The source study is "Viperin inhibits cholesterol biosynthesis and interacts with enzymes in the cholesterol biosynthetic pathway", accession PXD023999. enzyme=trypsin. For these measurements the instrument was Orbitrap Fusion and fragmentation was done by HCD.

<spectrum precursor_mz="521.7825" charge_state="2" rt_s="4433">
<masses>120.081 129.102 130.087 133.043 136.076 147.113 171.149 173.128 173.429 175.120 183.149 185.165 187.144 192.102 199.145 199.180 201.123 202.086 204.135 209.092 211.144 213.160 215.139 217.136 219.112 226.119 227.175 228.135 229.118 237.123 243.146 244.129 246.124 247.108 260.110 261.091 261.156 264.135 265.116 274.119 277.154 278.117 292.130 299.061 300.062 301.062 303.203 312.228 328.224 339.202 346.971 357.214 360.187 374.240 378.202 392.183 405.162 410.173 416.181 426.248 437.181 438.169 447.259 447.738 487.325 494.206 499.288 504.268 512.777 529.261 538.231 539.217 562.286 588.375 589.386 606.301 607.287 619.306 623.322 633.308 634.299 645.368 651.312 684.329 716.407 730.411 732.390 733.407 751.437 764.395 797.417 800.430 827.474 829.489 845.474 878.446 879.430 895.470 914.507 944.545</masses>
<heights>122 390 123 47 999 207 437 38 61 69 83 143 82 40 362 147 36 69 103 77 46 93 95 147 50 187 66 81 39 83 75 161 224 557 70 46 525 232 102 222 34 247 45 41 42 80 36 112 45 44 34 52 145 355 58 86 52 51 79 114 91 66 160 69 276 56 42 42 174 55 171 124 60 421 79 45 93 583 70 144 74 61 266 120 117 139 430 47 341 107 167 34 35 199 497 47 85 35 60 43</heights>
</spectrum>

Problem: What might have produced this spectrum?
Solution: QYYTLLNK
Estimated confidence: 0.99
Also possible: none

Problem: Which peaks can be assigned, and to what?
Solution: [(129.102, "y1-18"), (130.087, "y1-17"), (136.076, "imm Y"), (147.113, "y1"), (243.146, "y2-18"), (244.129, "y2-17"), (261.156, "y2"), (264.135, "a2"), (274.119, "b2-18"), (292.130, "b2"), (328.224, "int(TLL)"), (357.214, "y3-17"), (374.240, "y3"), (378.202, "int(YTL)"), (437.181, "b3-18"), (438.169, "b3-17"), (487.325, "y4"), (512.777, "prec-18^2"), (538.231, "b4-18"), (539.217, "b4-17"), (588.375, "y5"), (651.312, "b5-18"), (751.437, "y6"), (764.395, "b6-18"), (878.446, "b7-18"), (879.430, "b7-17"), (914.507, "y7")]
Another precursor seems to contribute: VVLIGDSGVGK, charge 2, m/z 522.31; its peaks: b2 199.145, y2 204.135, y3 303.203, b3 312.228, y5 447.259, y6 562.286, y7 619.306, y8 732.390, y9 845.474, y10 944.545